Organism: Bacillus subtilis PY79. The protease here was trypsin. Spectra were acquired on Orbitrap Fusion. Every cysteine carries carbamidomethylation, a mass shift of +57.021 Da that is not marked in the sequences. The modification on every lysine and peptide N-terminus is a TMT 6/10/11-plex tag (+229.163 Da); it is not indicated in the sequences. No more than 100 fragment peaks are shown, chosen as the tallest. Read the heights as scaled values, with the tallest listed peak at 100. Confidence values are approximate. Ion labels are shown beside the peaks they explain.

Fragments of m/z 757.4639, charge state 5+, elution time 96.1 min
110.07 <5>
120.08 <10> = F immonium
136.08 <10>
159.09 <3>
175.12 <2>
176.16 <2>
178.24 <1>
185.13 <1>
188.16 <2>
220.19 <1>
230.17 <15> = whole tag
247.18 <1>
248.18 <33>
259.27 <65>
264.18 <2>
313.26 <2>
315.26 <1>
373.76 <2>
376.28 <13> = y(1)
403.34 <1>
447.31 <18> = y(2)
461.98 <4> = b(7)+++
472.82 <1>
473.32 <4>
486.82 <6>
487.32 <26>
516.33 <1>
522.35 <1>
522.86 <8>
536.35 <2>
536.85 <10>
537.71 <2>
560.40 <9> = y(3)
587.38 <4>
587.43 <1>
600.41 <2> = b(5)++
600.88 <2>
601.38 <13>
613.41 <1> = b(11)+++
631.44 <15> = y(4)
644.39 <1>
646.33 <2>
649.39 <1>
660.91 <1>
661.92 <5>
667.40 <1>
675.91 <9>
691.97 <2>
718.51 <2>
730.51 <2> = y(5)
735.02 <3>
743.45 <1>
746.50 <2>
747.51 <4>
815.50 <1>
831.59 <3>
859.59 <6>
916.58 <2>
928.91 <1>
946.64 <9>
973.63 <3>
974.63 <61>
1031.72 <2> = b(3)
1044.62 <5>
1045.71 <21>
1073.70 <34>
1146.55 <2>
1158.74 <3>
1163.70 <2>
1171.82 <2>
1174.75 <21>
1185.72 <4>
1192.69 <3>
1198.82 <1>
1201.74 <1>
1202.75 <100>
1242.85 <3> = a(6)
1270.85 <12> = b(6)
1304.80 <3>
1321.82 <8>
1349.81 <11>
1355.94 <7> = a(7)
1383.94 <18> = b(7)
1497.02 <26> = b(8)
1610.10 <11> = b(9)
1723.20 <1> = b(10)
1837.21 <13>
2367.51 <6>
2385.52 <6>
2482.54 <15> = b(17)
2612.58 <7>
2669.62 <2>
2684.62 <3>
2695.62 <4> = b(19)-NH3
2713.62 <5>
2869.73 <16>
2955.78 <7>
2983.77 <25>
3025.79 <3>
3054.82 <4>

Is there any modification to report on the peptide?
Negative.

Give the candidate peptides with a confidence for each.
SKKPAALIILDGFGLRNETVGNAVALAK
Reliability: secure
Close rivals: none

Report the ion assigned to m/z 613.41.
That peak, m/z 613.41, is b(11)+++: the first 11 residues (SKKPAALIILD), charge 3+.

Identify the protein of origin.
2,3-bisphosphoglycerate-independent phosphoglycerate mutase (gpmI, P39773), residues 2 to 29.

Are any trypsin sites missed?
Cleavage did not occur after K2 and R16; the total is 2.